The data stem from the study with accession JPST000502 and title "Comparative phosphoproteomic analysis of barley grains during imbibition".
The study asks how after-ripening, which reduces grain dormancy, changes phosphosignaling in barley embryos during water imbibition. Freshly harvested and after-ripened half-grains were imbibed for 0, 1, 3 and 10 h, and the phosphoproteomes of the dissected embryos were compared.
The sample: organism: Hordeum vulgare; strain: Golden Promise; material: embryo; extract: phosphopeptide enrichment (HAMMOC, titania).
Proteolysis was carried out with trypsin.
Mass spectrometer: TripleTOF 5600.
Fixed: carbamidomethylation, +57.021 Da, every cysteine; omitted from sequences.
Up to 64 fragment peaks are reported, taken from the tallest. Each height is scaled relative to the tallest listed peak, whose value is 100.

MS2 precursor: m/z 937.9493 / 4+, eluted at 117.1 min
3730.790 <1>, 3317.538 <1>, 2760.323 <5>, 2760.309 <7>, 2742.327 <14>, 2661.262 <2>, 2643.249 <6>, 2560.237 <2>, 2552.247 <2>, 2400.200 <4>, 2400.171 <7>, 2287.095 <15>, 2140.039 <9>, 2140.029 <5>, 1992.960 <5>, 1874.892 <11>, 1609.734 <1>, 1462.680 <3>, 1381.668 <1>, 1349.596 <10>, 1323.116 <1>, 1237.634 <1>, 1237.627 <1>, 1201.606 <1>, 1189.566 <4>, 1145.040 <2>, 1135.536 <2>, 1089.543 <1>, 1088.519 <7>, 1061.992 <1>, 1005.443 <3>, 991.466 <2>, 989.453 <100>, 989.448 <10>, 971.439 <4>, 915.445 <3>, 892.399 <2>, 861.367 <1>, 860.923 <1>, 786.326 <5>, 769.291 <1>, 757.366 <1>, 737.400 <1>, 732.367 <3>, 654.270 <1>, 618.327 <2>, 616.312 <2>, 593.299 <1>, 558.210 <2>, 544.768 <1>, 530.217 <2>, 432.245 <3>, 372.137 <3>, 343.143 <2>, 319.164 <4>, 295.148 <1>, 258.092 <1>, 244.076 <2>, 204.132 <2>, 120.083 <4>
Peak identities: immonium F 120.08; y2 204.13; int. PC 258.09; y3 319.16; y4 432.25; y9^2+ 544.77; int. PCNW 558.21; b18^3+ 593.30; y5 618.33; y6 732.37; int. PCNWLD 786.33; b17^2+ 860.92; y7 892.40; y8-H2O 971.44; y8 989.45; b21-NH3^2+ 1061.99; y9 1088.52; b22-NH3^2+ 1135.54; y10 1189.57; b12 1237.63; y11 1349.60; y12 1462.68; y13 1609.73; prec^2+ 1874.89; b20 1992.96; b21 2140.03; b22 2287.10; b23 2400.17; b24 2560.24; b25-H2O 2643.25; b25 2661.26; b26-H2O 2742.33; b26 2760.32; b30 3317.54
Leading candidate: HTKPGILSM(ox)ANAGPNTNGSQFFICTVPCNWLDGK 90%
Modified residues: oxidation on M9; Molecular formula: C163H250N46O50S3; Precursor mass error: +2.3 ppm; Share of listed intensity explained: 78%; Bond coverage: 16 of 33; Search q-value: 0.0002; Measured neutral mass: 3747.768 Da; Residues the ladder does not order: H1-A12, G13-N17, S19-Q20, G33-K34